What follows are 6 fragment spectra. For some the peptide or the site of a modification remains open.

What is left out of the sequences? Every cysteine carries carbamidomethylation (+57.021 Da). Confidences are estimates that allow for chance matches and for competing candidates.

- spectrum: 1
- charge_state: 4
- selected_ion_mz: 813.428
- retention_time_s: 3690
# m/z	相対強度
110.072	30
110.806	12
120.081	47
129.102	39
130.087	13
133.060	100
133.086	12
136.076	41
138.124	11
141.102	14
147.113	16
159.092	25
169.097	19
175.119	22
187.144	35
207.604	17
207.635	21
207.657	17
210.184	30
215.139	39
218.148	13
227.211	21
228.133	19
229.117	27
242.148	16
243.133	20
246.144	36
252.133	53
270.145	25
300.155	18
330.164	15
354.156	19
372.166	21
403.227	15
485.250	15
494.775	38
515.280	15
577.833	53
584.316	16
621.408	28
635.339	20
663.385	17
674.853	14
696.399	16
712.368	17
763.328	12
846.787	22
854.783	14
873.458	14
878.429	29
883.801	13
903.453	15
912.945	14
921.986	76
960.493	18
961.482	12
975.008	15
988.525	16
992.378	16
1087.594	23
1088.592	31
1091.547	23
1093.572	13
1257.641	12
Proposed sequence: FSHLVQPGLNWKPTFIDDVRPVNVESVR isolated at M+1
Confidence in the match: 50%
Next best: FSHLVQPGLN[Deamidated]WKPTFIDDVRPVNVESVR (35%)
Neutral mass: 3249.683 Da (M+1 peak)
Fragment ions for the leading candidate: Imm-H = 110.072; Imm-F = 120.081; Imm-W = 159.092; y(1)+ = 175.119; b(4)++ = 243.133; b(3)-H2O+ = 354.156; b(3)+ = 372.166; b(4)+ = 485.250; y(10)++ = 577.833; b(5)+ = 584.316; y(11)++ = 635.339; b(6)+ = 712.368; y(22)+++ = 846.787; y(15)++ = 873.458; y(16)++ = 921.986; b(10)+ = 1093.572

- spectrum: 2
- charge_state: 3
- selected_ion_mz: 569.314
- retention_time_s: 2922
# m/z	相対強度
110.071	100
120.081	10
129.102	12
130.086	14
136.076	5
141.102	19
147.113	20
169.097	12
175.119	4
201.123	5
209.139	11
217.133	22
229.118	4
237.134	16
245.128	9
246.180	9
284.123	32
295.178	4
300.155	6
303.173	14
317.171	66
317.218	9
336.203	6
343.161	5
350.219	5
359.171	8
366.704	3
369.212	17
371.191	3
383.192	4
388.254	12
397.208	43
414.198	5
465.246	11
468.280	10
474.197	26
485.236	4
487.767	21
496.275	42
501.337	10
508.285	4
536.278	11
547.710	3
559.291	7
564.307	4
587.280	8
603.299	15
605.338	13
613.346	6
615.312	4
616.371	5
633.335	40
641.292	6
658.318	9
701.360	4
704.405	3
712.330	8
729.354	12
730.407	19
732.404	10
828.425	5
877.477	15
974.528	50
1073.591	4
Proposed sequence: PADIVHVPFNDLAAVK
Confidence in the match: 99%
Mods: none
Neutral mass: 1704.920 Da
Fragment ions: Imm-H = 110.071; Imm-F = 120.081; y(1)-H2O+ = 129.102; y(1)-NH3+ = 130.086; a(2)+ = 141.102; y(1)+ = 147.113; b(2)+ = 169.097; int. DI-CO = 201.123; int. VH-CO = 209.139; int. PF-CO = 217.133; int. DI = 229.118; int. VH = 237.134; int. PF = 245.128; y(2)+ = 246.180; b(3)+ = 284.123; int. ADI = 300.155; b(6)++ = 317.171; y(3)+ = 317.218; int. VHV = 336.203; int. NDL = 343.161; int. IVH = 350.219; int. PFN = 359.171; b(7)++ = 366.704; a(4)+ = 369.212; int. DLAA = 371.191; y(4)+ = 388.254; b(4)+ = 397.208; int. NDLA = 414.198; int. DIVH = 465.246; a(5)+ = 468.280; int. PFND = 474.197; y(9)++ = 487.767; b(5)+ = 496.275; y(5)+ = 501.337; int. PFNDL = 587.280; b(11)++ = 603.299; a(6)+ = 605.338; y(6)+ = 616.371; b(6)+ = 633.335; int. PFNDLA = 658.318; a(7)+ = 704.405; y(7)+ = 730.407; b(7)+ = 732.404; y(8)+ = 877.477; y(9)+ = 974.528; y(10)+ = 1073.591

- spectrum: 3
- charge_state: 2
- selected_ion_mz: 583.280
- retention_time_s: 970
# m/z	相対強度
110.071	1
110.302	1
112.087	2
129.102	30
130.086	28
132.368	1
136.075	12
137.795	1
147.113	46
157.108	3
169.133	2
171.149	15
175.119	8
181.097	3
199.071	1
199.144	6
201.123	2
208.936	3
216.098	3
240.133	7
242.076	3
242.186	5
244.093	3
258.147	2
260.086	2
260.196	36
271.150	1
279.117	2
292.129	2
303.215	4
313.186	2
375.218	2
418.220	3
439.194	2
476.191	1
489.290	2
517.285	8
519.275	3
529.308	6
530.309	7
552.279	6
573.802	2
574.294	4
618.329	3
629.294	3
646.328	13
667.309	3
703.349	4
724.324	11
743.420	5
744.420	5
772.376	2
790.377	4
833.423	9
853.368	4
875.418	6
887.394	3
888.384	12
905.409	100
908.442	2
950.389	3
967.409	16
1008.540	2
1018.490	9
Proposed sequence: VVNEGDIM[Dioxidation]TR
Confidence in the match: 90%
Mods: dioxidation on M8
Neutral mass: 1164.545 Da
Fragment ions: Imm-R-NH3 = 112.087; y(1)-H2O+ = 157.108; a(2)+ = 171.149; y(1)+ = 175.119; b(2)+ = 199.144; b(3)+ = 313.186; y(3)+ = 439.194; y(4)+ = 552.279; y(5)+ = 667.309; y(6)+ = 724.324; y(7)+ = 853.368; y(8)-NH3+ = 950.389; y(8)+ = 967.409

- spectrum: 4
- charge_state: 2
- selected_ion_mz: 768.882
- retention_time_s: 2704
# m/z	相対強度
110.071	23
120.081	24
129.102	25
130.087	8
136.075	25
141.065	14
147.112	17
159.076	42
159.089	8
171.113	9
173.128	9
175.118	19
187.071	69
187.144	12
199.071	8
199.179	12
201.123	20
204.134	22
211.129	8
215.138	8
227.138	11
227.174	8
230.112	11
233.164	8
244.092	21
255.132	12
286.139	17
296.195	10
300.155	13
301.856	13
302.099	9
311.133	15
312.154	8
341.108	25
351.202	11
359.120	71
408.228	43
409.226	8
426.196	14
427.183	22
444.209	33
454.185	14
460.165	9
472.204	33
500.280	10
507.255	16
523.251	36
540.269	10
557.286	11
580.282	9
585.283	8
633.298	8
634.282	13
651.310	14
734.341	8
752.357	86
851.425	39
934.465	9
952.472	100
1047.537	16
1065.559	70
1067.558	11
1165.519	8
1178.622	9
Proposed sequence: GEGDILTVTQN[Deamidated]GFGK
Confidence in the match: 99%
Mods: deamidation on N11
Neutral mass: 1535.749 Da
Fragment ions: Imm-F = 120.081; y(1)-H2O+ = 129.102; y(1)-NH3+ = 130.087; y(1)+ = 147.112; a(2)+ = 159.076; int. TV-CO = 173.128; b(2)+ = 187.071; int. LT-CO = 187.144; int. IL-CO = 199.179; int. TV = 201.123; y(2)+ = 204.134; int. LT = 215.138; int. IL = 227.174; int. TQ = 230.112; b(3)+ = 244.092; int. GDI = 286.139; int. EGD = 302.099; b(4)-H2O+ = 341.108; y(3)+ = 351.202; b(4)+ = 359.120; y(4)+ = 408.228; a(5)+ = 444.209; b(5)+ = 472.204; y(5)+ = 523.251; b(6)+ = 585.283; y(6)-NH3+ = 634.282; y(6)+ = 651.310; y(7)-H2O+ = 734.341; y(7)+ = 752.357; y(8)+ = 851.425; y(9)-H2O+ = 934.465; y(9)+ = 952.472; y(10)-H2O+ = 1047.537; y(10)+ = 1065.559

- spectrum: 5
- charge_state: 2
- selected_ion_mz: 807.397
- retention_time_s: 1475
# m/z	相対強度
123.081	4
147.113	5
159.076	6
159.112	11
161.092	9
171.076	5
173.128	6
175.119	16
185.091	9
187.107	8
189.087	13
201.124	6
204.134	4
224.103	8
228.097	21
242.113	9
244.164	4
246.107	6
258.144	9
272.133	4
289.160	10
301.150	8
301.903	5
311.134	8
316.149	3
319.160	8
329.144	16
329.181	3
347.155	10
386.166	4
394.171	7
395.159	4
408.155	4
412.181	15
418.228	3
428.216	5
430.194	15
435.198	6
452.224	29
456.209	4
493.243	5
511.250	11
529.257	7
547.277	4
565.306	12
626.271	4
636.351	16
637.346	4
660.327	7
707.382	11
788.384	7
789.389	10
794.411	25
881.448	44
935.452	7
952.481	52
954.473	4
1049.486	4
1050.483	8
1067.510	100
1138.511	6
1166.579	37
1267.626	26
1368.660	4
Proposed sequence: TSGTTVDASSAAIYNR
Confidence in the match: 99%
Mods: none
Neutral mass: 1612.779 Da
Fragment ions: int. GT = 159.076; a(2)+ = 161.092; b(2)-H2O+ = 171.076; int. TV-CO = 173.128; y(1)+ = 175.119; b(2)+ = 189.087; int. TV = 201.124; b(3)-H2O+ = 228.097; b(3)+ = 246.107; y(2)-NH3+ = 272.133; y(2)+ = 289.160; int. TVD = 316.149; a(4)+ = 319.160; b(4)-H2O+ = 329.144; b(4)+ = 347.155; b(5)-H2O+ = 430.194; y(3)-NH3+ = 435.198; y(3)+ = 452.224; b(6)-H2O+ = 529.257; b(6)+ = 547.277; y(4)+ = 565.306; y(5)+ = 636.351; y(6)+ = 707.382; y(7)+ = 794.411; y(8)+ = 881.448; y(9)-NH3+ = 935.452; y(9)+ = 952.481; b(12)+ = 1049.486; y(10)-NH3+ = 1050.483; y(10)+ = 1067.510; y(11)+ = 1166.579; y(12)+ = 1267.626; y(13)+ = 1368.660

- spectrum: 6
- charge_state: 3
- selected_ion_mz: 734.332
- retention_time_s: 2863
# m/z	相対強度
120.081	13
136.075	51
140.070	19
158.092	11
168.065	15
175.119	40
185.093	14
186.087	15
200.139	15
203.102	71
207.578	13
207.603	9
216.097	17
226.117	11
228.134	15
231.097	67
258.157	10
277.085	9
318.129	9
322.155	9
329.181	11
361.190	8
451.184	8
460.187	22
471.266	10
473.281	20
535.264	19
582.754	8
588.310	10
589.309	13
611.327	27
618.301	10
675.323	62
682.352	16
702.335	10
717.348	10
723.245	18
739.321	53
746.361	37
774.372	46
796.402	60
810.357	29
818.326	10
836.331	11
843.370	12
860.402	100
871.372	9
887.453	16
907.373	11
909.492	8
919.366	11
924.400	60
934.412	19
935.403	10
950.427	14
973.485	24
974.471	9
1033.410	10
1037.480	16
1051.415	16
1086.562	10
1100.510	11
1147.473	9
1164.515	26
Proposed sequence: TESEEM[Oxidation]LTNLLNAGM[Dioxidation]NVMR
Confidence in the match: 60%
Next best: TESEEM[Oxidation]LTNLLNAGMNVM[Dioxidation]R (30%)
Neutral mass: 2199.974 Da
Fragment ions for the leading candidate: y(1)-NH3+ = 158.092; y(1)+ = 175.119; a(2)+ = 203.102; b(2)+ = 231.097; b(3)+ = 318.129; int. LTN = 329.181; b(6)+ = 723.245; y(6)+ = 739.321; y(7)+ = 810.357; b(7)-H2O+ = 818.326; b(7)+ = 836.331; y(8)-NH3+ = 907.373; b(8)-H2O+ = 919.366; y(8)+ = 924.400; b(9)-H2O+ = 1033.410; y(9)+ = 1037.480; b(9)+ = 1051.415; b(10)-CH4SO+ = 1100.510; b(10)-NH3+ = 1147.473; b(10)+ = 1164.515

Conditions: For digestion, trypsin was used. Peptides were fragmented with HCD and the spectra were recorded on Q Exactive.